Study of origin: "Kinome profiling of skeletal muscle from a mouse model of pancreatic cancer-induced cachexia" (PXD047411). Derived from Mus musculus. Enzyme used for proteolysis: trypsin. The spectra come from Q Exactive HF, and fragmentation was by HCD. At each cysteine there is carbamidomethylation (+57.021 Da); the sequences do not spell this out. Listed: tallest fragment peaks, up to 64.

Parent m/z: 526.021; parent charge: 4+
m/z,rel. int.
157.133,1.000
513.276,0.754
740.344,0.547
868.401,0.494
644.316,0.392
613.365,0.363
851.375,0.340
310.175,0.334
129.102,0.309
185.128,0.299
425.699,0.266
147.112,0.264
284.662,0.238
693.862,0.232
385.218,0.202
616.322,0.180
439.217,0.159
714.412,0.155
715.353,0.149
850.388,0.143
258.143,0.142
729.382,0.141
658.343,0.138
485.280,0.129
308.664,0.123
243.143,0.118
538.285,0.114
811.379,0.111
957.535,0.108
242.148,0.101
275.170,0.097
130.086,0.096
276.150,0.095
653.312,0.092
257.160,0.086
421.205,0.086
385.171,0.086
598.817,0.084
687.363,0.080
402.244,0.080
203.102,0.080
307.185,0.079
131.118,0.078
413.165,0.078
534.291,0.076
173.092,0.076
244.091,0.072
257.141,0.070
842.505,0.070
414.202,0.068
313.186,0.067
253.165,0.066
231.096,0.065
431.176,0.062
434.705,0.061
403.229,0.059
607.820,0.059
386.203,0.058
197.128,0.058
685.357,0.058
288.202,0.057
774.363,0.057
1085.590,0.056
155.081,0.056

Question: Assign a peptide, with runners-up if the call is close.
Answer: IRDQMAATEQDKTPLQQK
Reliability: very high, 99%

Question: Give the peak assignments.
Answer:
147.112 → y1
275.170 → y2
403.229 → y3
613.365 → y5
307.185 → y5^2
714.412 → y6
842.505 → y7
957.535 → y8
1085.590 → y9
607.820 → y10^2
658.343 → y11^2
693.862 → y12^2
729.382 → y13^2
385.218 → b3
513.276 → b4
257.141 → b4^2
644.316 → b5
715.353 → b6
129.102 → y1-H2O
130.086 → y1-NH3
257.160 → y2-H2O
258.143 → y2-NH3
386.203 → y3-NH3
534.291 → y9-H2O^2
598.817 → y10-H2O^2
253.165 → b2-NH3
485.280 → a4
616.322 → a5
687.363 → a6

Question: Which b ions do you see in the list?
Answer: b3, b4, b5 and b6.